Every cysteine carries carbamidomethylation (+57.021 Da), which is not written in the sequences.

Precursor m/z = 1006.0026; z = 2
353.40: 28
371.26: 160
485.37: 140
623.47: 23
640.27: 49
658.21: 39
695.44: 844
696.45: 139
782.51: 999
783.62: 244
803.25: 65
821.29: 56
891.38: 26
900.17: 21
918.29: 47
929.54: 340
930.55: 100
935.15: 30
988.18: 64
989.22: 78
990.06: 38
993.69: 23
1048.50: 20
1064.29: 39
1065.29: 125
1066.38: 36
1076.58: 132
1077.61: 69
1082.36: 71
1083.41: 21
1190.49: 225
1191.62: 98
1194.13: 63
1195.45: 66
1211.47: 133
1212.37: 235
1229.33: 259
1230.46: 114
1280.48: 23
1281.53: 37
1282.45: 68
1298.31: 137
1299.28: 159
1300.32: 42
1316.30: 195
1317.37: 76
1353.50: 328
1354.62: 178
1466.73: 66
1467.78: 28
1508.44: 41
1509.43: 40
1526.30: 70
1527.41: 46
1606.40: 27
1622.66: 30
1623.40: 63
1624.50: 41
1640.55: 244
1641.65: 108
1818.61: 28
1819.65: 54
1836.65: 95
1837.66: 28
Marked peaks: y3+ 371.26, y4+ 485.37, b6-H2O+ 640.27, b6+ 658.21, y6+ 695.44, y6+ M+1 696.45, y7+ 782.51, y7+ M+1 783.62, b7-H2O+ 803.25, b7+ 821.29, b8-NH3+ 918.29, y8+ 929.54, y8+ M+1 930.55, b8+ 935.15, b9-H2O+ 1064.29, b9-NH3+ 1065.29, b9-NH3+ M+1 1066.38, y9+ 1076.58, y9+ M+1 1077.61, b9+ 1082.36, b9+ M+1 1083.41, y10+ 1190.49, y10+ M+1 1191.62, b10-H2O+ 1211.47, b10-NH3+ 1212.37, b10+ 1229.33, b10+ M+1 1230.46, b11-H2O+ 1298.31, b11+ 1316.30, b11+ M+1 1317.37, y11+ 1353.50, y11+ M+1 1354.62, y12+ 1466.73, y12+ M+1 1467.78, b14-H2O+ 1622.66, b14+ 1640.55, b14+ M+1 1641.65, b16-NH3+ 1819.65, b16+ 1836.65, b16+ M+1 1837.66
Top candidate: ATE[+14.0157]NDIYNFFSPLNPVR (confidence 65%); or ATEND[+14.0157]IYNFFSPLNPVR (confidence 20%); or another sequence or form (confidence 15%)
The doubt is over which residue is modified.
Neutral mass: 2009.991 Da

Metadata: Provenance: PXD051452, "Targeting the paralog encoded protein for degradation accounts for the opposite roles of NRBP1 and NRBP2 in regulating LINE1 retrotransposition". This one is from Homo sapiens. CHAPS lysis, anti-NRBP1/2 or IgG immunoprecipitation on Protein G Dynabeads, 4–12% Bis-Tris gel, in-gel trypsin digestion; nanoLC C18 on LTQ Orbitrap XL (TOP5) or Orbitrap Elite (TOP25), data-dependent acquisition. Recorded for this sample: strain: MCF-7; material: cells; extract: immunoprecipitate, in-gel trypsin digest. The peptides come from proteins digested with trypsin. Low-resolution MS/MS; allow 0.5 m/z on fragment masses.